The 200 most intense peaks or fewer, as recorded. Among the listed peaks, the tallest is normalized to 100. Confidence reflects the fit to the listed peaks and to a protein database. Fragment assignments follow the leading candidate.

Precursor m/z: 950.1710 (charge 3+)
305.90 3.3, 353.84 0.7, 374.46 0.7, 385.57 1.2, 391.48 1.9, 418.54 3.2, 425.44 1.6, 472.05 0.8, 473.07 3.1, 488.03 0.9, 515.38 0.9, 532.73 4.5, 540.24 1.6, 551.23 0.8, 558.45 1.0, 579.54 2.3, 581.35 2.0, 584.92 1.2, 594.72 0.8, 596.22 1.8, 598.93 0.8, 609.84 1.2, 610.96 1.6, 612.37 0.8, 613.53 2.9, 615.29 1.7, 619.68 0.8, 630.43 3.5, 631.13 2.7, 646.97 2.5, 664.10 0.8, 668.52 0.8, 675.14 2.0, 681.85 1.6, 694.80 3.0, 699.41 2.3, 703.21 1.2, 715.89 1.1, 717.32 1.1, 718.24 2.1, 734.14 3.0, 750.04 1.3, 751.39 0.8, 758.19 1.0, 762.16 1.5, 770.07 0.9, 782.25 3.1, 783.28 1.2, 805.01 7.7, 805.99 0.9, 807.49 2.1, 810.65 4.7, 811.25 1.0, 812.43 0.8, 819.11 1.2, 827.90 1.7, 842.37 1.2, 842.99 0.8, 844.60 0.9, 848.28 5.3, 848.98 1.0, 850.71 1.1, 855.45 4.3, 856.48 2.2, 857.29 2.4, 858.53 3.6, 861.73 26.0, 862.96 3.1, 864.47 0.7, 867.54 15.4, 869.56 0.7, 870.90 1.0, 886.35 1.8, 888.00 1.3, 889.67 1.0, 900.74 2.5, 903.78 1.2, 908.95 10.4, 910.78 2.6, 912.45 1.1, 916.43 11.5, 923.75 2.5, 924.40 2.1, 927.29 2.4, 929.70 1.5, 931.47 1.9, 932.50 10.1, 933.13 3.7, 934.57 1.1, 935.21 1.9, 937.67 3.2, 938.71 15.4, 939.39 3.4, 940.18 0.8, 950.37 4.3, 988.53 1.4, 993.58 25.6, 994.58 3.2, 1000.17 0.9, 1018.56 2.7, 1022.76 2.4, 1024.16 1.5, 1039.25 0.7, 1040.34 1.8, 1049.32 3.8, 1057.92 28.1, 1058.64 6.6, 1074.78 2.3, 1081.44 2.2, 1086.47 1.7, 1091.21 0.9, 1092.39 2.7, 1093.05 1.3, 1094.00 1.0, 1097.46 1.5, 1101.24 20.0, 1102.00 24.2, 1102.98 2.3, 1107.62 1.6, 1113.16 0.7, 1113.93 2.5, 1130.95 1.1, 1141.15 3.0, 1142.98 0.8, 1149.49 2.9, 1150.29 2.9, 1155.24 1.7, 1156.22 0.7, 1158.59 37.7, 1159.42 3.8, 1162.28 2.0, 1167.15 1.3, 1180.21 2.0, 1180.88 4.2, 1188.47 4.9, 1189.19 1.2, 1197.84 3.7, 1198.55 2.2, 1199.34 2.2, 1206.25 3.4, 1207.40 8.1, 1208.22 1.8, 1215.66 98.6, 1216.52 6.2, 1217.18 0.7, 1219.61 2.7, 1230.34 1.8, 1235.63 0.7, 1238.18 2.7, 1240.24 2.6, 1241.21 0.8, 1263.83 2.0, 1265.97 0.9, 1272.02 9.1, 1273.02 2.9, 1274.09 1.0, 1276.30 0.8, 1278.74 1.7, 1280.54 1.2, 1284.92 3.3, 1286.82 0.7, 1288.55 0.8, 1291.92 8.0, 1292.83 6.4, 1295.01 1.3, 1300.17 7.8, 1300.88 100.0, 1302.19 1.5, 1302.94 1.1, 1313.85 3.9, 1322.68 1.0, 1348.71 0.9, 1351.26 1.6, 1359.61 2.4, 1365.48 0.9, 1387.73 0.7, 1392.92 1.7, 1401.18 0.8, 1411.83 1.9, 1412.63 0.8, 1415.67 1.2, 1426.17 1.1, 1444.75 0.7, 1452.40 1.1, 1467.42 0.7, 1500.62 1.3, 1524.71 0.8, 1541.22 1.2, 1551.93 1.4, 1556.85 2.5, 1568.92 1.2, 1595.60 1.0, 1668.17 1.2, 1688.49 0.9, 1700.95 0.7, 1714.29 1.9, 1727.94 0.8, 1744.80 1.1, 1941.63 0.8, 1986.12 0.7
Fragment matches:
- y15 2+, 807.49
- y17 2+, 908.95
- y19 2+, 993.58
- y20 2+, 1057.92
- y21 2+, 1102.00
- y22 2+, 1158.59
- y23 2+, 1215.66
- y24 2+, 1272.02
- y25 2+, 1300.88
- y25 3+, 867.54
- y26 3+, 916.43
- b24 2+, 1238.18
- y25-H2O 3+, 861.73
Potential peptides:
1. TFGLNNSEGLTTLLTSPDKEAADVINK, 99%
Modifications: none
Calculated mass: 2847.4502 Da
Explained intensity: 49%
Backbone bonds with an ion: 11 of 26
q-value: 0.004
Organism: Trichococcus patagoniensis
Order not shown by the fragments: G9-L10, L13-V24, I25-K27

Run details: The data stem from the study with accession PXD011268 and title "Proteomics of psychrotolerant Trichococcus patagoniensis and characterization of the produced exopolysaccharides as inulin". The sample material stems from Trichococcus patagoniensis. Experimental condition: strain: DSM 18806T; material: cells; treatment: growth at 0 °C; extract: French press lysate, in-gel tryptic digest; fraction: gel slice d. Protein cleavage by trypsin. Instrument: LTQ Orbitrap (fragmentation by CID). Fragment m/z values are accurate only to about 0.5.